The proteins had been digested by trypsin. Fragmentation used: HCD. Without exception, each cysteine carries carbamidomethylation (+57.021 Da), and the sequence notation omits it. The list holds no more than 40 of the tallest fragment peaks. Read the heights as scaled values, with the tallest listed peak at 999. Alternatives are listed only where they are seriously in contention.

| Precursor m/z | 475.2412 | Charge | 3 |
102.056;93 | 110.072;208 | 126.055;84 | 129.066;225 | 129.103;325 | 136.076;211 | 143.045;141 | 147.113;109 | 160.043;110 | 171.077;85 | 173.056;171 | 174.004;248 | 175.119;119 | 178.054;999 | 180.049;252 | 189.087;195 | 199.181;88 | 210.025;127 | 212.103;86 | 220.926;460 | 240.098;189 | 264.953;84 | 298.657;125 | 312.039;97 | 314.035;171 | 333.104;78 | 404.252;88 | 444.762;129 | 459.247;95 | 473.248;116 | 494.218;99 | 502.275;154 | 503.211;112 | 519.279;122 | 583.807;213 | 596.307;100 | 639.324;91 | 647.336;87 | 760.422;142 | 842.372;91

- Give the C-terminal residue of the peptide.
  K, that is, lysine.

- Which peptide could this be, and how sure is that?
  EQYDKLQDGSIK
ID confidence: very strong, 99%

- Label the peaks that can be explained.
  102.056 (a1) | 129.103 (y1-H2O) | 136.076 (imm(Y)) | 147.113 (y1) | 240.098 (b2-H2O) | 404.252 (y4) | 444.762 (y8++) | 502.275 (y9++) | 519.279 (y5) | 583.807 (y10++) | 639.324 (y11-NH3++) | 647.336 (y6) | 760.422 (y7)

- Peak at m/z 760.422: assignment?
  m/z 760.422, ion y7, the last 7 residues (LQDGSIK), charge 1+.

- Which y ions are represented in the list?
  y1, y4, y5, y6, y7, y8, y9 and y10.

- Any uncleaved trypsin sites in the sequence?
  1 missed, following K5.